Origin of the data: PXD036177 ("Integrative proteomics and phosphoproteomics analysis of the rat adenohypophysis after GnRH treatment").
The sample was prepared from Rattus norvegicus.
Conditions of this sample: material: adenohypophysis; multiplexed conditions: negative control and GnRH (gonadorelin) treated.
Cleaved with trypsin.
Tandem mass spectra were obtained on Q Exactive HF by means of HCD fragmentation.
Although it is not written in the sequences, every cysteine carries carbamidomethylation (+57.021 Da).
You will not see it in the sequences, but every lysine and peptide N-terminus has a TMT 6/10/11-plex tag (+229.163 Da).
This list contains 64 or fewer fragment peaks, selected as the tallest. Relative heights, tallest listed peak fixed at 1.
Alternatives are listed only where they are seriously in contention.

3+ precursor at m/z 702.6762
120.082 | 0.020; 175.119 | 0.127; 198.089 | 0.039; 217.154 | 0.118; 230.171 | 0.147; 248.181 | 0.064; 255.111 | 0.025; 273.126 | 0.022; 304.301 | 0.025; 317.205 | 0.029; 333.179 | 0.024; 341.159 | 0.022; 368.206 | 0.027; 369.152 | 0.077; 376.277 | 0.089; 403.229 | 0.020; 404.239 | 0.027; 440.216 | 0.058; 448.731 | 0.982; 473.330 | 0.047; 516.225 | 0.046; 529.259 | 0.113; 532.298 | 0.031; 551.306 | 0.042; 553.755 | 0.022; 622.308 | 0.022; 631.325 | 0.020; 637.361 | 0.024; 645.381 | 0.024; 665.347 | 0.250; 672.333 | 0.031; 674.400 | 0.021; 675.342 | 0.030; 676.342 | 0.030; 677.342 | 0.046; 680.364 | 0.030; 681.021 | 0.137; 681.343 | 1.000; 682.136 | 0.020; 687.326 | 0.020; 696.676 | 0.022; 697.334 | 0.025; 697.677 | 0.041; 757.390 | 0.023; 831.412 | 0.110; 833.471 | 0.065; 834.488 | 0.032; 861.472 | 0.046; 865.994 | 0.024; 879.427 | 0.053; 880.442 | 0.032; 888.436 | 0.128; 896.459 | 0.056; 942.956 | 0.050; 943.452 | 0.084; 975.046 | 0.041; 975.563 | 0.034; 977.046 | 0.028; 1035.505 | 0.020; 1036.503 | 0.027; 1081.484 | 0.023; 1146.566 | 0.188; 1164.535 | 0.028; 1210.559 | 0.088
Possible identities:
- SSFNPVM[Oxidation]SDPNRPPCR: 0.98
Mods: oxidation on M7
Calculated monoisotopic mass: 2104.9985 Da
Mass error: +3.9 ppm
Explained intensity: 63%
Bonds covered: 8 of 15
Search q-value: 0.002
Protein match: Carboxypeptidase E (Cpe, P15087)
Position in protein: 286-301
Organism: Rattus norvegicus
Neutral mass: 2105.007 Da
Specificity: one end was not made by the enzyme
Order taken from the database: P5-V6, M7-D9, P10-R12, P13-C15
Peak identities: 120.08 -> imm. F, 175.12 -> y1, 230.17 -> tag ion, 317.21 -> b1, 368.21 -> int(PNR), 404.24 -> b2, 440.22 -> y7-NH3 2+, 448.73 -> y7 2+, 529.26 -> y4, 551.31 -> b3, 665.35 -> b4, 681.34 -> precursor-CH4SO 3+, 696.68 -> precursor-H2O 3+, 861.47 -> b6, 879.43 -> y7-NH3, 896.46 -> y7, 1081.48 -> y9-NH3, 1146.57 -> b9-CH4SO, 1210.56 -> b9